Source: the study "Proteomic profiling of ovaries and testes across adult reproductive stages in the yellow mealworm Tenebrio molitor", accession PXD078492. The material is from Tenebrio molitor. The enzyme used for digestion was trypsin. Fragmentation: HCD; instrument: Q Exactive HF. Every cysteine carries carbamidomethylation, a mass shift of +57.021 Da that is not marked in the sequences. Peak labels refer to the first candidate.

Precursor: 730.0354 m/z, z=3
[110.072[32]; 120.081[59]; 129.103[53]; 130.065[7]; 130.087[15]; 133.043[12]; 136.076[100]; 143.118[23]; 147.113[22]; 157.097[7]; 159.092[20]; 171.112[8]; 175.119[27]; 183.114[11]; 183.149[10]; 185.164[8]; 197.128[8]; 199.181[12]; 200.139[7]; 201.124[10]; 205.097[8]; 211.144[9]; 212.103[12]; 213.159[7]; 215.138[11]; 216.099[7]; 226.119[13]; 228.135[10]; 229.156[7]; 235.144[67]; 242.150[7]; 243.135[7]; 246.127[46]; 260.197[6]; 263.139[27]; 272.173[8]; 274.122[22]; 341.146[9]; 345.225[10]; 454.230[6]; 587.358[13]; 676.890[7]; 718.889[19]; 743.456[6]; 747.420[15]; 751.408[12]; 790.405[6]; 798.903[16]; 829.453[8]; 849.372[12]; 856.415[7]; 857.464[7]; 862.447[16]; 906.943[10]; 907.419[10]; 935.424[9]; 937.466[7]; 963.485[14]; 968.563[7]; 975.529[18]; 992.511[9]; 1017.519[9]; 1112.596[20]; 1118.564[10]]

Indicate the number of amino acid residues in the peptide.
Number of residues: 19.

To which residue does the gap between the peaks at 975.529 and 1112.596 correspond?
The distance between the peaks is 137.067, which fits the residue mass of histidine (H), 137.059.

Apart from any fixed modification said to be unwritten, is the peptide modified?
None.

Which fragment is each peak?
175.119,y1 +R
345.225,y3 +IG
747.420,y7
862.447,y8 +D
975.529,y9 +L
1112.596,y10 +H
718.889,y13²⁺ +PNL
798.903,y14²⁺ +C
856.415,y15²⁺ +D
906.943,y16²⁺ +T
963.485,y17²⁺ +L
263.139,b2 +YV
235.144,a2
143.118,internal-GL-CO
171.112,internal-GL
185.164,internal-VL-CO
197.128,internal-LT-H2O
200.139,internal-NL-CO
212.103,internal-PN
213.159,internal-VL
215.138,internal-LT
228.135,internal-NL
110.072,imm H
133.043,imm C(cam)
136.076,imm Y

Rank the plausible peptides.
{"YVLTDCPNLHLDGLMTIGR": "very strong, 99%"}

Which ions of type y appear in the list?
y1, y3, y7, y8, y9, y10, y13, y14, y15, y16 and y17.

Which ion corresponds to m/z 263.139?
The peak at m/z 263.139 is b2: the first 2 residues (YV), charge 1+.

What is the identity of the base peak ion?
The peak at m/z 136.076 comes from imm Y, that is, the immonium ion of tyrosine.

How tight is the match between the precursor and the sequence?
A theoretical m/z of 730.0345 puts the error at +1.2 ppm.